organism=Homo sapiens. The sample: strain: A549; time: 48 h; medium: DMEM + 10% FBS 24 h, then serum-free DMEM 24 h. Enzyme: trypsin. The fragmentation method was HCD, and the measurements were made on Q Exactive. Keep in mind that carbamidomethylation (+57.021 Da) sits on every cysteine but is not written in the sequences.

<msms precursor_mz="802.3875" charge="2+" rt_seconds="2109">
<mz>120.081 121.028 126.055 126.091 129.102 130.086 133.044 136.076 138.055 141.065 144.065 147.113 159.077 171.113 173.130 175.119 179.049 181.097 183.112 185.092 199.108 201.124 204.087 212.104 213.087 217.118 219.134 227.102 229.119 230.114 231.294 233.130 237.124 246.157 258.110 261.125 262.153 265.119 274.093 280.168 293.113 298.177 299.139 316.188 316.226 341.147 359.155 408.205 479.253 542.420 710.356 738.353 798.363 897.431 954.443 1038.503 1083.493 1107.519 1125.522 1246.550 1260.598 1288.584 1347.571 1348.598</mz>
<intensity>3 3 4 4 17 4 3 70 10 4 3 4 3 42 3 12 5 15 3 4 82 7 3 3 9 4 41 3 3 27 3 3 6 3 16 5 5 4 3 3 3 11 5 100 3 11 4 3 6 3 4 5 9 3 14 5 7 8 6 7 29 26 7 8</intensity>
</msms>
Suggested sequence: RNHCGIASAASYPTV
Certainty: probable
Modifications: only the fixed ones
Mass error: +2.0 ppm
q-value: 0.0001
Protein match: Procathepsin L (CTSL, P07711)
Protein positions: 319-333
Organism: Homo sapiens
Measured neutral mass: 1602.760 Da
Assigned peaks: immonium C(cam) at 133.044, immonium Y at 136.076, y_2-H2O at 201.124, internal ASA-H2O at 212.104, y_2 at 219.134, internal ASA at 230.114, y_3-H2O at 298.177, y_3 at 316.188, b_3 at 408.205, y_4 at 479.253, a_6 at 710.356, b_6 at 738.353, b_10 at 1038.503, b_11-H2O at 1107.519, b_11 at 1125.522, a_12 at 1260.598, b_12 at 1288.584